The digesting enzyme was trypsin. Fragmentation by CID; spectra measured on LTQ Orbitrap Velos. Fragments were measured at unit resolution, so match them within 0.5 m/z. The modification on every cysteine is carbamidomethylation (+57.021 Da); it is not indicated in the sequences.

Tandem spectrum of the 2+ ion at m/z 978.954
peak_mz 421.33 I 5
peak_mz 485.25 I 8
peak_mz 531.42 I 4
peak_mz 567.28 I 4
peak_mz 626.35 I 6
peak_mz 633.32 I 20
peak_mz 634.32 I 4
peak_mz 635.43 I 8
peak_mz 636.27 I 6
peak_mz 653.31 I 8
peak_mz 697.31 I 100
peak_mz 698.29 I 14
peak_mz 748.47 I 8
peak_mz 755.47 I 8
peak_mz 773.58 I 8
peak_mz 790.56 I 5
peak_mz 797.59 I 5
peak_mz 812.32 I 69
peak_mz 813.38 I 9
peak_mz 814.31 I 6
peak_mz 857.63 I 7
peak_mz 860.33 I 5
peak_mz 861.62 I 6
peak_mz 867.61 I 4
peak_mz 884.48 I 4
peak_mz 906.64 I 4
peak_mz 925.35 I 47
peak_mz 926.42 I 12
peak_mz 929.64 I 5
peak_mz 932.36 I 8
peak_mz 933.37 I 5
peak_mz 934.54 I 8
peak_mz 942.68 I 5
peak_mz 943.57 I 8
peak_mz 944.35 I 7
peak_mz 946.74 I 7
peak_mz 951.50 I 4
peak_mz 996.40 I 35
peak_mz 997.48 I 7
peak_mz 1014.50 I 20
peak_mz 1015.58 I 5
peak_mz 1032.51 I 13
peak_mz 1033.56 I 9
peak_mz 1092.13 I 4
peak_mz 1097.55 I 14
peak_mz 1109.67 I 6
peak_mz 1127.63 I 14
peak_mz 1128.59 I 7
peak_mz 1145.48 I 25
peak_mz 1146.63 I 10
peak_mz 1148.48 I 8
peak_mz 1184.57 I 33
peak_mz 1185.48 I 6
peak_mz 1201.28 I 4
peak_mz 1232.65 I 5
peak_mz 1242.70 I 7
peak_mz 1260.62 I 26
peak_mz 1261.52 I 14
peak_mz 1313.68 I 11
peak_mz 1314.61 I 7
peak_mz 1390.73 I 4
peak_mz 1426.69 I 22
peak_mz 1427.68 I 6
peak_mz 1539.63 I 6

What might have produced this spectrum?
1) CGSIILESTALDPDM[+15.9949]YR: very strong

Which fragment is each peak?
y3 +M[+15.9949]YR at 485.25 | y5 +PD at 697.31 | y6 +D at 812.32 | y7 +L at 925.35 | y8 +A at 996.40 | y9 +T at 1097.55 | y10 +S at 1184.57 | y11 +E at 1313.68 | y12 +L at 1426.69 | b5 at 531.42 | b7 +LE at 773.58 | b8 +S at 860.33 | b10 +TA at 1032.51 | b11 +L at 1145.48 | b12 +D at 1260.62 | b6-H2O at 626.35 | b7-H2O at 755.47 | b9-H2O at 943.57 | b10-H2O at 1014.50 | b11-H2O at 1127.63 | b12-H2O at 1242.70 | a12 at 1232.65 | y5 isotope at 698.29 | y6 isotope at 813.38 | y7 isotope at 926.42 | y8 isotope at 997.48 | b10-H2O isotope at 1015.58 | b10 isotope at 1033.56 | b11 isotope at 1146.63 | y10 isotope at 1185.48 | b12 isotope at 1261.52 | y11 isotope at 1314.61 | y12 isotope at 1427.68